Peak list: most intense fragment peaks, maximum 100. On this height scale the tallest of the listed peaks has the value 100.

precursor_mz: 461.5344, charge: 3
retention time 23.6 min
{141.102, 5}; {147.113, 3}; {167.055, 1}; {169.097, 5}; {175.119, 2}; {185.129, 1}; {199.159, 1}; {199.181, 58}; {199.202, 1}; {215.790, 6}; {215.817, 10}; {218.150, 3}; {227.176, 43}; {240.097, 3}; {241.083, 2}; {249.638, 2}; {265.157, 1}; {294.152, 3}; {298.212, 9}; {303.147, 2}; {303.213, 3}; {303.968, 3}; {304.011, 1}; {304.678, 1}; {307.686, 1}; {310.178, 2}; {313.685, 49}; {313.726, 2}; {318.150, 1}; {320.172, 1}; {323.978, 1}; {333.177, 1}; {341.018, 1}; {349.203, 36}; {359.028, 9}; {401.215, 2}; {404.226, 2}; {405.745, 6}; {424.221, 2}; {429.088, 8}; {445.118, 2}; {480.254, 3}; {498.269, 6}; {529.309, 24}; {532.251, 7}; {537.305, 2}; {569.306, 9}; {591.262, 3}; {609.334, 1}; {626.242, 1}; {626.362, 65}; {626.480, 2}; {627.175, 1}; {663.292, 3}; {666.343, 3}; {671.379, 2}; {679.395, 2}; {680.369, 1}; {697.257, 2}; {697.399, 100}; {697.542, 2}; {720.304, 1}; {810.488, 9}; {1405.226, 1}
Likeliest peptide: YRPDMEEEDAK [0.90]
Monoisotopic mass: 1381.5820 Da
Precursor error: -0.5 ppm
Bonds covered: 7 of 10
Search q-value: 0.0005
Organism: Danio rerio
Order not fixed by the main ion series: Y1-R2, P3-D4
Interpreted peaks: 147.11 = y1, 218.15 = y2, 303.15 = b2-NH3, 320.17 = b2, 333.18 = y3, 532.25 = b4, 591.26 = y5, 663.29 = b5, 720.30 = y6

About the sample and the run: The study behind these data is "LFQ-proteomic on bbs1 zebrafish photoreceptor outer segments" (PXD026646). The sample comes from Danio rerio. The sample: material: photoreceptor outer segments (retina); genotype: bbs1 knockout; time: adult, 5 months; extract: sucrose gradient enriched outer segments. Protease for the digest: trypsin. Data were collected with HCD fragmentation on Q Exactive HF.